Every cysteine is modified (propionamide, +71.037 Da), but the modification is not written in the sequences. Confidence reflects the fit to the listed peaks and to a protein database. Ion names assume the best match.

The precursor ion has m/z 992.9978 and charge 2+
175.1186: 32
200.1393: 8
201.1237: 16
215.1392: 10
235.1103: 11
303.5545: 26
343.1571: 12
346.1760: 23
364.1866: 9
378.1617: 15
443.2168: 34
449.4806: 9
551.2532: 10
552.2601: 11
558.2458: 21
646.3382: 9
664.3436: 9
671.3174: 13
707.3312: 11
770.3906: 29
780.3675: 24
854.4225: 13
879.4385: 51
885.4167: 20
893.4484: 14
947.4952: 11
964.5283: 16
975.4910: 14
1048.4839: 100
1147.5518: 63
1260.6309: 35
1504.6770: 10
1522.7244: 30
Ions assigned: 175.1186: y1 +R, 443.2168: y3 +MH, 558.2458: y4 +D, 671.3174: y5 +L, 770.3906: y6 +V, 885.4167: y7 +D, 1048.4839: y8 +Y, 1147.5518: y9 +V, 1260.6309: y10 +L, 1522.7244: y12 +DF, 201.1237: b2 +LS, 364.1866: b3 +Y, 346.1760: b3-H2O, 707.3312: b6-H2O, 378.1617: int. YVD
Peptide: LSYVDFLVYDVLDMHR
Confidence: 0.99
Competing matches: none close
PTMs: none; Formula: C92H137N21O26S; Precursor error: +2.3 ppm; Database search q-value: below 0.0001; Species: Bos taurus; Observed mass: 1983.981 Da; Residues whose order the peaks leave open: L1-S2, D5-F6, M14-H15

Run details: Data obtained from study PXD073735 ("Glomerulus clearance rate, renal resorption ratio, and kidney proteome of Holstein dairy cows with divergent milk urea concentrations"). This sample is of Bos taurus origin. Conditions of this sample: strain: German Holstein; material: kidney cortex and medulla; medium: total mixed ration, 15% crude protein. Digest: trypsin. MS/MS acquired on Q Exactive HF.